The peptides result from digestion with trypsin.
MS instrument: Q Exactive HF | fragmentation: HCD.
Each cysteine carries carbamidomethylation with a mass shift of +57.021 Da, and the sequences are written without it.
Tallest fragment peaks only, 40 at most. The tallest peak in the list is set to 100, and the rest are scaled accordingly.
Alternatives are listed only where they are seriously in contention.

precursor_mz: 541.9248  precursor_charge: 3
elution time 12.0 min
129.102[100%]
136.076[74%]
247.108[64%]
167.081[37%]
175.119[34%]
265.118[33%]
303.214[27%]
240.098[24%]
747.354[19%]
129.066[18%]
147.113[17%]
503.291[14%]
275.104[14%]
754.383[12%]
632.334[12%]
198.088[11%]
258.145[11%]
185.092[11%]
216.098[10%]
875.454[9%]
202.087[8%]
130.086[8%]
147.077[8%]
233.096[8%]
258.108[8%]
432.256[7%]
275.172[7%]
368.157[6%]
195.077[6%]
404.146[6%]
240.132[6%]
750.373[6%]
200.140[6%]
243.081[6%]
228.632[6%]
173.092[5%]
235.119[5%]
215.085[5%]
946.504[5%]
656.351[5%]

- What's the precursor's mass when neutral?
  A neutral mass of 1622.753 Da follows from (m/z − 1.00728) × 3.

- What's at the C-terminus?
  Arginine, written R.

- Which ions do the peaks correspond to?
  175.119	y(1) +R
303.214	y(2) +K
432.256	y(3) +E
503.291	y(4) +A
632.334	y(5) +E
747.354	y(6) +D
875.454	y(7) +K
946.504	y(8) +A
275.104	b(2)-H2O
404.146	b(3)-H2O
265.118	a(2)
136.076	imm Y

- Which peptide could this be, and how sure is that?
  * EYEQQAKDEAEKR, confident

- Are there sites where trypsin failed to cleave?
  2 in total, after K7 and K12.

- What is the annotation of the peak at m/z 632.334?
  That peak, m/z 632.334, is y(5): the last 5 residues (EAEKR), charge 1+.

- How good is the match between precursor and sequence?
  Since the calculated m/z is 541.9252, the error works out to -0.7 ppm.

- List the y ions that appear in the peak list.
  y1, y2, y3, y4, y5, y6, y7 and y8.